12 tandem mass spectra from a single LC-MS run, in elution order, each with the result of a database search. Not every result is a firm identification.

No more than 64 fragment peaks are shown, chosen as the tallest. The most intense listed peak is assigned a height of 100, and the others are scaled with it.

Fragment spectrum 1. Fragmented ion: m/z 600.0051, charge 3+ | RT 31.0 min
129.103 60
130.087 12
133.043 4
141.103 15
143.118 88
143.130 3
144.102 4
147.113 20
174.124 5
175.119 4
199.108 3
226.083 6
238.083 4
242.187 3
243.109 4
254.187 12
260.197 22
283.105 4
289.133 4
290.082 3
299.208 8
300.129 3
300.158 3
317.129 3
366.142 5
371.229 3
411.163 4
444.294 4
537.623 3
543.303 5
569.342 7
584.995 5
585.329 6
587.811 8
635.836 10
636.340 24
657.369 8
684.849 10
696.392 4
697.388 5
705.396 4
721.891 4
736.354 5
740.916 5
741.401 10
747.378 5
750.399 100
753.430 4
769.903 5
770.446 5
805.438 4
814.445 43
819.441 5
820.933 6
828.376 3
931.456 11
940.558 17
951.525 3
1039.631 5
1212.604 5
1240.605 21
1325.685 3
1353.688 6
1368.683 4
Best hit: (cam)-LKGELLRPSPTC(cam)EIK
Conf.: 75%
Also possible: anything else, probability 25%
Neutral mass: 1796.993 Da
Fragment annotation: 129.103 = y1-H2O, 130.087 = y1-NH3, 133.043 = imm(C(cam)), 141.103 = b2-H2O++, 143.118 = a1, 147.113 = y1, 199.108 = int PT, 242.187 = y2-H2O, 260.197 = y2, 290.082 = int C(cam)E, 299.208 = b2, 300.158 = int GEL, 371.229 = y3-H2O, 543.303 = y14+++, 657.369 = y11++, 721.891 = y12++, 741.401 = y13-H2O++, 747.378 = y6, 750.399 = y13++, 769.903 = b13++, 805.438 = y14-H2O++, 814.445 = y14++, 931.456 = y8

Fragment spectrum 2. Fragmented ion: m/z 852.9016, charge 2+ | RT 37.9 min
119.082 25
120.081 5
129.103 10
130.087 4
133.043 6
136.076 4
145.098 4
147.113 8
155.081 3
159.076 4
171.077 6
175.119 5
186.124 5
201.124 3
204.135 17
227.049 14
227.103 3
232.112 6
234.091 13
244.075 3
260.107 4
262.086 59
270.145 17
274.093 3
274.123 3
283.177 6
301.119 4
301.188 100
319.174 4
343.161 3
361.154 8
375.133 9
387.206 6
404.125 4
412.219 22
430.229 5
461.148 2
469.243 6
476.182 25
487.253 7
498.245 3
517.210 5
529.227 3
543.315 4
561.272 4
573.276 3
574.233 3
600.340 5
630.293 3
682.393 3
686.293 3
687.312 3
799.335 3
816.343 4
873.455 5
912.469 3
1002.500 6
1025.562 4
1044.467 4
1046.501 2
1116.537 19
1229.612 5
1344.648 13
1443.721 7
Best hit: TC(cam)VDINEC(cam)LLE(cam)PGK
Conf.: 70%
Also possible: anything else, probability 30%
Neutral mass: 1703.789 Da
Fragment annotation: 129.103 = y1-H2O, 130.087 = y1-NH3, 133.043 = imm(C(cam)), 147.113 = y1, 155.081 = int PG, 186.124 = y2-H2O, 204.135 = y2, 232.112 = int C(cam)V-CO, 234.091 = a2, 244.075 = b2-H2O, 260.107 = int C(cam)V, 262.086 = b2, 274.123 = int C(cam)L, 283.177 = y3-H2O, 301.188 = y3, 343.161 = int DIN, 361.154 = b3, 375.133 = int C(cam)VD, 387.206 = int C(cam)LL, 404.125 = int NEC(cam), 469.243 = y4-H2O, 476.182 = b4, 487.253 = y4, 517.210 = int INEC(cam), 600.340 = y5, 873.455 = y7, 1002.500 = y8, 1116.537 = y9, 1229.612 = y10, 1344.648 = y11, 1443.721 = y12

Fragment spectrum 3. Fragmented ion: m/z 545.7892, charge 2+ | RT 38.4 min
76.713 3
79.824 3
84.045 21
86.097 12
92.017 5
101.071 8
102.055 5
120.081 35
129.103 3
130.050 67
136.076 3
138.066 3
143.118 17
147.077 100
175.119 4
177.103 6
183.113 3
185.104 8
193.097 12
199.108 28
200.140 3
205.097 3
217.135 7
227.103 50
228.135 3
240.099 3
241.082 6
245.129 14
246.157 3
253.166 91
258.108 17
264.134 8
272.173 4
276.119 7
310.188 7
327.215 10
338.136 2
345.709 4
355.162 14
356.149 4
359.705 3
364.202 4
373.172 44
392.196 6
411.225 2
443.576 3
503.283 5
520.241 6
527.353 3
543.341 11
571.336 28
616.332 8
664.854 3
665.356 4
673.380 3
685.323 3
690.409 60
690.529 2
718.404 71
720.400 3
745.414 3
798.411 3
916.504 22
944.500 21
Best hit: (cam)-IRPFFPEQ
Conf.: 70%
Also possible: anything else, probability 30%
Neutral mass: 1089.564 Da
Fragment annotation: 84.045 = imm(E-H2O), 86.097 = imm(L/I), 101.071 = imm(Q), 102.055 = imm(E), 120.081 = imm(F), 130.050 = y1-NH3, 143.118 = a1, 147.077 = y1, 199.108 = int PE-CO, 217.135 = int PF-CO, 227.103 = int PE, 245.129 = int PF, 258.108 = y2-H2O, 276.119 = y2, 310.188 = b2-NH3, 327.215 = b2, 355.162 = y3-H2O, 356.149 = y3-NH3, 359.705 = b5++, 373.172 = y3, 392.196 = int PFF, 520.241 = y4, 543.341 = a4, 571.336 = b4, 690.409 = a5, 718.404 = b5, 916.504 = a7, 944.500 = b7

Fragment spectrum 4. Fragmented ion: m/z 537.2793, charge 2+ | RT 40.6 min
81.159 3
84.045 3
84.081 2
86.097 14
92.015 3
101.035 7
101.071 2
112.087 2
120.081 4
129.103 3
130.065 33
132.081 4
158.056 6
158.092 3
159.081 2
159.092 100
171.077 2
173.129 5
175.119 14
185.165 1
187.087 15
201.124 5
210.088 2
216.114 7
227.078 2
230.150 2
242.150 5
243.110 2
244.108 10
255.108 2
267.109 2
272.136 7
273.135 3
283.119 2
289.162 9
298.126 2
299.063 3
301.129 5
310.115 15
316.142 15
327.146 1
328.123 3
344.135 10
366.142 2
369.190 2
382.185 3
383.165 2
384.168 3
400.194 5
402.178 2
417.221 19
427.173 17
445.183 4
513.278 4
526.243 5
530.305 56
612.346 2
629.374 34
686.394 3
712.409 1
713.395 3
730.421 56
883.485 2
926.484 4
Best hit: (carb)-GGWTVIQNR
Conf.: 90%
Elemental formula: C46H72N16O14
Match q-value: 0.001
Neutral mass: 1072.544 Da
Fragment annotation: 84.045 = imm(Q-NH3), 86.097 = imm(L/I), 101.035 = b1, 101.071 = imm(Q), 112.087 = imm(R-NH3), 158.056 = b2, 158.092 = y1-NH3, 159.092 = imm(W), 173.129 = int TV-CO, 175.119 = y1, 201.124 = int TV, 216.114 = int GW-CO, 242.150 = int IQ, 243.110 = int QN, 244.108 = int GW, 272.136 = y2-NH3, 289.162 = y2, 316.142 = a3, 344.135 = b3, 400.194 = y3-NH3, 417.221 = y3, 427.173 = b4-H2O, 445.183 = b4, 513.278 = y4-NH3, 526.243 = b5-H2O, 530.305 = y4, 612.346 = y5-NH3, 629.374 = y5, 712.409 = y6-H2O, 713.395 = y6-NH3, 730.421 = y6

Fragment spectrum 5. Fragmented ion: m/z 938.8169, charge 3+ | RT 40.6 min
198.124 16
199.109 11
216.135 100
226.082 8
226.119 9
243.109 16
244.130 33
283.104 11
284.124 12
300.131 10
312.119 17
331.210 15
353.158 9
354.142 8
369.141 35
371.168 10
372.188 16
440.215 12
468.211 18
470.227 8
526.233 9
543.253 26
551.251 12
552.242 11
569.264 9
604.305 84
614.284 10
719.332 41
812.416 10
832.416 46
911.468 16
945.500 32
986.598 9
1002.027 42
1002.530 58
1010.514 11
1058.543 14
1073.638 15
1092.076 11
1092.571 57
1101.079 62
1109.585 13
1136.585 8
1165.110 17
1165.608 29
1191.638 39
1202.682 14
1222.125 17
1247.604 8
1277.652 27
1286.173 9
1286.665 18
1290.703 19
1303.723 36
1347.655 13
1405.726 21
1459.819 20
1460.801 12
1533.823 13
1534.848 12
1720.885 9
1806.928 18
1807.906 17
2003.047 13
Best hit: (cam)-SVQNGAPTPVSGEKDVVFLIDGSEGVR
Conf.: 65%
Also possible: anything else, probability 35%
Neutral mass: 2813.429 Da
Fragment annotation: 199.109 = int PT, 216.135 = a2, 226.119 = b2-H2O, 243.109 = int QN, 244.130 = b2, 300.131 = int QNG, 331.210 = y3, 371.168 = int QNGA, 372.188 = b3, 470.227 = int PVSGE, 543.253 = b5, 604.305 = y6, 614.284 = b6, 719.332 = y7, 832.416 = y8, 945.500 = y9, 1002.027 = y19++, 1002.530 = y19++ iso1, 1092.076 = y21-H2O++, 1092.571 = y10, 1101.079 = y21++, 1136.585 = y22++, 1165.110 = y23++, 1165.608 = y23++ iso1, 1191.638 = y11, 1222.125 = y24++, 1277.652 = y25-NH3++, 1290.703 = y12, 1405.726 = y13, 1533.823 = y14, 1806.928 = y17, 2003.047 = y19

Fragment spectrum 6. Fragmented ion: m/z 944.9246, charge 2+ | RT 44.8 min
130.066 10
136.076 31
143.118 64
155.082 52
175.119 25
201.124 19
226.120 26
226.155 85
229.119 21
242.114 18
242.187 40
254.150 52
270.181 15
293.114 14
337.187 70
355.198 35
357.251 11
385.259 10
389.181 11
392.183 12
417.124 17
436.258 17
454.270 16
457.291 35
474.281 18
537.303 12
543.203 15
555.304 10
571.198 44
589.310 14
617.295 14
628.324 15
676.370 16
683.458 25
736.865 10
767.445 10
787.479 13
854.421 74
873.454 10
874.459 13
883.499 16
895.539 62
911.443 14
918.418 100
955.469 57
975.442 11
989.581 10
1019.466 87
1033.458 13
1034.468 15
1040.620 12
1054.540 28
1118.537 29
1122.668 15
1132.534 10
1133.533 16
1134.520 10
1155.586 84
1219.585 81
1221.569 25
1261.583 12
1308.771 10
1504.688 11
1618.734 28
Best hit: C(pyrocam)WSPGVTVTPEM(ox)C(cam)PIR
Conf.: 55%
Also possible: C(pyrocam)WSPGVTVTP(ox)EMC(cam)PIR, probability 15%; anything else, probability 30%
Neutral mass: 1887.835 Da
Fragment annotation for the leading candidate: 175.119 = y1, 242.114 = int SPG, 254.150 = int PGV, 355.198 = int PGVT, 385.259 = y3, 417.124 = b3, 454.270 = int PGVTV, 543.203 = a5, 571.198 = b5, 628.324 = y5-CH4SO, 736.865 = y13++, 854.421 = y7-CH4SO, 918.418 = y7, 955.469 = y8-CH4SO, 1019.466 = y8, 1054.540 = y9-CH4SO, 1118.537 = y9, 1155.586 = y10-CH4SO, 1219.585 = y10

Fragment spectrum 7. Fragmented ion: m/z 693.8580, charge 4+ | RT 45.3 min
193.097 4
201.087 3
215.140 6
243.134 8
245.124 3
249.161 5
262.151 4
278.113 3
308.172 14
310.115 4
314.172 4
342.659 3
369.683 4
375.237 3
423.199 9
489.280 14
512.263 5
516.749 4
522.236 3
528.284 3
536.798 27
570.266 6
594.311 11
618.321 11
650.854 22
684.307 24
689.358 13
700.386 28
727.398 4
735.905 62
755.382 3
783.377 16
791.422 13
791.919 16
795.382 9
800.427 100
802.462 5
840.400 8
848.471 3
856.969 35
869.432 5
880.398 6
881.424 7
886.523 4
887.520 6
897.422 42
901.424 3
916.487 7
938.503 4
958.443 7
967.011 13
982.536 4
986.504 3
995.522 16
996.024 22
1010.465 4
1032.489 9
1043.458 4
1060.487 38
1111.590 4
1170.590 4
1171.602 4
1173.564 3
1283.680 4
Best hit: (cam)-LHDFNVGGYIEAVLDRNLAENISR
Conf.: 70%
Also possible: anything else, probability 30%
Neutral mass: 2771.403 Da
Fragment annotation: 201.087 = int EA, 215.140 = int IE-CO, 243.134 = int IE, 245.124 = y2-NH3, 262.151 = y2, 278.113 = int GGY, 308.172 = b2, 314.172 = int IEA, 342.659 = b5++, 375.237 = y3, 423.199 = b3, 489.280 = y4, 522.236 = b9-NH3++, 528.284 = y9-NH3++, 536.798 = y9++, 570.266 = b4, 594.311 = y10++, 618.321 = y5, 650.854 = y11++, 684.307 = b5, 689.358 = y6, 700.386 = y12++, 727.398 = y13-NH3++, 735.905 = y13++, 755.382 = a6, 783.377 = b6, 791.422 = y14-H2O++, 791.919 = y14-NH3++, 800.427 = y14++, 840.400 = b7, 856.969 = y15++, 869.432 = a8, 880.398 = b8-NH3, 897.422 = b8, 916.487 = y8, 938.503 = y16++, 967.011 = y17++, 995.522 = y18++, 996.024 = y18++ iso1, 1032.489 = a9, 1043.458 = b9-NH3, 1060.487 = b9, 1170.590 = y10-NH3, 1171.602 = y10-NH3 iso1, 1173.564 = b10, 1283.680 = y11-NH3

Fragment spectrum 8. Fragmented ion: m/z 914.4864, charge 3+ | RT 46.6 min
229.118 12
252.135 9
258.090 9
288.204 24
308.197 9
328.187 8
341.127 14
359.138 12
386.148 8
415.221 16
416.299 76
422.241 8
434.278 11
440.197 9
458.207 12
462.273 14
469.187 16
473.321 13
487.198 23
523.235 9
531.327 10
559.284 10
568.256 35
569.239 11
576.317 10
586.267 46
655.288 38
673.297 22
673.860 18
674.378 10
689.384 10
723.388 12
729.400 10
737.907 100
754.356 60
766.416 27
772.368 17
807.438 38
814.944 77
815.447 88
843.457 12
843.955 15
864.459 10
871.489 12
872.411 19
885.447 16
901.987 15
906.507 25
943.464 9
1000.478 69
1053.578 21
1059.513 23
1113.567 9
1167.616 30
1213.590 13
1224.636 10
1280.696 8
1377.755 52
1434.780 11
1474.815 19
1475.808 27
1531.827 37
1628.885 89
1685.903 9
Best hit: (cam)-APC(cam)TVSVLDIPGPPINFVFEDIRK
Conf.: 75%
Also possible: anything else, probability 25%
Neutral mass: 2740.437 Da
Fragment annotation: 229.118 = int LD, 252.135 = int PGP, 258.090 = int PC(cam), 308.197 = int PPI, 328.187 = int VLD, 341.127 = int PC(cam)T-H2O, 359.138 = int PC(cam)T, 386.148 = b3, 415.221 = int SVLD, 416.299 = y3, 422.241 = int PPIN, 458.207 = int PC(cam)TV, 462.273 = int PGPPI, 469.187 = b4-H2O, 487.198 = b4, 531.327 = y4, 568.256 = b5-H2O, 576.317 = int PGPPIN, 586.267 = b5, 655.288 = b6-H2O, 673.297 = b6, 689.384 = y11++, 729.400 = y12-NH3++, 737.907 = y12++, 754.356 = b7-H2O, 766.416 = y13++, 772.368 = b7, 807.438 = y6, 814.944 = y14++, 815.447 = y14++ iso1, 871.489 = y15++, 885.447 = b8, 906.507 = y7, 1000.478 = b9, 1053.578 = y8, 1113.567 = b10, 1167.616 = y9, 1280.696 = y10, 1377.755 = y11, 1474.815 = y12, 1475.808 = y12 iso1, 1531.827 = y13, 1628.885 = y14

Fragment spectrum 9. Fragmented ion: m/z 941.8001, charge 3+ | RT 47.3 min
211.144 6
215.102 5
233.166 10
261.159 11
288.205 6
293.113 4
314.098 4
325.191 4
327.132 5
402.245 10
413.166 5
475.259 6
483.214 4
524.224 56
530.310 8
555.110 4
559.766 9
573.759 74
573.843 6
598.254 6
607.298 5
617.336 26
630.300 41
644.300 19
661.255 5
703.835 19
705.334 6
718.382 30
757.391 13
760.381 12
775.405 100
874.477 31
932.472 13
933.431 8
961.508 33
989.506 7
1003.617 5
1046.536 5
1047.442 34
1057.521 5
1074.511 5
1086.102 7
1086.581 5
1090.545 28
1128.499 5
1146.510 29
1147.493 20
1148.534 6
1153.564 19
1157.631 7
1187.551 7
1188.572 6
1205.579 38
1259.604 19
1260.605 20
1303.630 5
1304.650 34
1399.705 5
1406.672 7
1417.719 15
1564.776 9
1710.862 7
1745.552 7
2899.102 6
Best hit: (cam)-AC(cam)EKDSLADVIFLVDESVGTSQNLR
Conf.: 40%
Also possible: AC(cam)EK(cam)DSLADVIFLVDESVGTSQNLR, probability 10%; AC(cam)E(cam)KDSLADVIFLVDESVGTSQNLR, probability 5%; anything else, probability 45%
Neutral mass: 2822.378 Da
Fragment annotation for the leading candidate: 215.102 = int DV, 233.166 = int IF-CO, 261.159 = int IF, 288.205 = y2, 402.245 = y3, 475.259 = int DVIF, 524.224 = b9++, 530.310 = y4, 573.759 = b10++, 617.336 = y5, 630.300 = b11++, 661.255 = b5, 703.835 = b12++, 718.382 = y6, 757.391 = y7-H2O, 760.381 = b13++, 775.405 = y7, 874.477 = y8, 961.508 = y9, 1047.442 = b9, 1090.545 = y10, 1128.499 = b10-H2O, 1146.510 = b10, 1187.551 = y11-H2O, 1205.579 = y11, 1259.604 = b11, 1260.605 = b11 iso1, 1304.650 = y12, 1399.705 = y13-H2O, 1406.672 = b12, 1417.719 = y13, 1564.776 = y14

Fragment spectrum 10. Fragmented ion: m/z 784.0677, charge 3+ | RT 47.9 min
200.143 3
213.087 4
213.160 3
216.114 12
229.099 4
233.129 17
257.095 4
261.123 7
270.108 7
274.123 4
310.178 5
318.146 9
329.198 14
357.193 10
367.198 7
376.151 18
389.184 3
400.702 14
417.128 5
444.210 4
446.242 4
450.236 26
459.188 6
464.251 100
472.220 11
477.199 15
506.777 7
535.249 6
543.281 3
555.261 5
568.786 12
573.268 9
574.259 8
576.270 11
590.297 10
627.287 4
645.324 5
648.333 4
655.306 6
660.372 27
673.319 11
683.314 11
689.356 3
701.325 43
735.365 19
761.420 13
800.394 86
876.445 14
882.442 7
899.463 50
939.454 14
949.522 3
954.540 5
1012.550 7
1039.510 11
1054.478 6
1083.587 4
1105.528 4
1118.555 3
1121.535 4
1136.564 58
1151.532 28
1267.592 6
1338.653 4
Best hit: (cam)-WLDTQVVLAMPYDTPVPGYK
Conf.: 75%
Also possible: anything else, probability 25%
Neutral mass: 2349.181 Da
Fragment annotation: 213.160 = int VL, 216.114 = a1, 229.099 = int MP, 233.129 = int PY-CO, 261.123 = int PY, 310.178 = y2, 318.146 = int PGY, 329.198 = a2, 357.193 = b2, 367.198 = y3, 376.151 = int PYD, 444.210 = int DTQV, 446.242 = y4-H2O, 464.251 = y4, 472.220 = b3, 477.199 = int PYDT, 555.261 = b4-H2O, 568.786 = y10++, 573.268 = b4, 660.372 = y6, 673.319 = int PYDTPV, 683.314 = b5-H2O, 701.325 = b5, 761.420 = y7, 800.394 = b6, 876.445 = y8, 882.442 = b7-NH3, 899.463 = b7, 1012.550 = b8, 1039.510 = y9, 1083.587 = b9, 1118.555 = y10-H2O, 1136.564 = y10, 1338.653 = y12

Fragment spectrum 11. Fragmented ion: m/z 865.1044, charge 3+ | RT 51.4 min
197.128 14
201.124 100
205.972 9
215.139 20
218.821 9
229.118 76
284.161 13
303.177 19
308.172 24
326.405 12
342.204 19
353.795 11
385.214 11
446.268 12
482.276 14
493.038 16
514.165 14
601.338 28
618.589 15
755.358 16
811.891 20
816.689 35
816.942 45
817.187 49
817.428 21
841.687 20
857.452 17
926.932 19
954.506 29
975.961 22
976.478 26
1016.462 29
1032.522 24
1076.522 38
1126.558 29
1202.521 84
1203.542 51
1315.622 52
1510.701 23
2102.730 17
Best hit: DIITSIVNDLH(cam)IWENNC(cam)PVGAR
Conf.: 40%
Also possible: anything else, probability 60%
Neutral mass: 2592.291 Da
Fragment annotation: 197.128 = int PV, 201.124 = a2, 215.139 = int IT, 229.118 = b2, 303.177 = y3, 308.172 = int LH(cam), 342.204 = b3, 385.214 = y4-NH3, 482.276 = y5-NH3, 755.358 = y12++, 811.891 = y13++, 975.961 = y16++, 1016.462 = y9, 1032.522 = y17++, 1126.558 = y19++, 1202.521 = y10, 1315.622 = y11

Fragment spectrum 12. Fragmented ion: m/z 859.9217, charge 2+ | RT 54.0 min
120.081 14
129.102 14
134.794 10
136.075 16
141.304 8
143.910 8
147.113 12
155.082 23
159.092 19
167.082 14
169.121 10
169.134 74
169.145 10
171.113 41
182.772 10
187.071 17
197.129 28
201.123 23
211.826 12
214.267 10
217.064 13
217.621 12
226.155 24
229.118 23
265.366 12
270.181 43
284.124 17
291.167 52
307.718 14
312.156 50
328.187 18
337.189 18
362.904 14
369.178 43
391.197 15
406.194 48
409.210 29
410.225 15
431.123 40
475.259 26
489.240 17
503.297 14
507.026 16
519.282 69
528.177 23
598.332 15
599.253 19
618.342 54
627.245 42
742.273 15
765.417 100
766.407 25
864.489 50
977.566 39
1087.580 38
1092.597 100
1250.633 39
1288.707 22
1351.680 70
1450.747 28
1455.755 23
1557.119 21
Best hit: C(pyrocam)TEGPVDLVFVIDGSK
Conf.: 70%
Also possible: anything else, probability 30%
Neutral mass: 1717.829 Da
Fragment annotation: 120.081 = imm(F), 129.102 = y1-H2O, 147.113 = y1, 217.064 = a2, 284.124 = int EGP, 291.167 = y3, 312.156 = int PVD, 328.187 = int VDL, 369.178 = int GPVD, 406.194 = y4, 431.123 = b4, 475.259 = int DLVF, 519.282 = y5, 528.177 = b5, 599.253 = a6, 618.342 = y6, 627.245 = b6, 742.273 = b7, 765.417 = y7, 864.489 = y8, 977.566 = y9, 1092.597 = y10, 1288.707 = y12

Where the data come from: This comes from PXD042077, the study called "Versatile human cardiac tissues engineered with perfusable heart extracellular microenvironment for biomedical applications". The analysed material came from Sus scrofa domesticus. Sample details: material: decellularized heart extracellular matrix hydrogel. Cleavage enzyme: trypsin. Data were collected with HCD fragmentation on Q Exactive HF.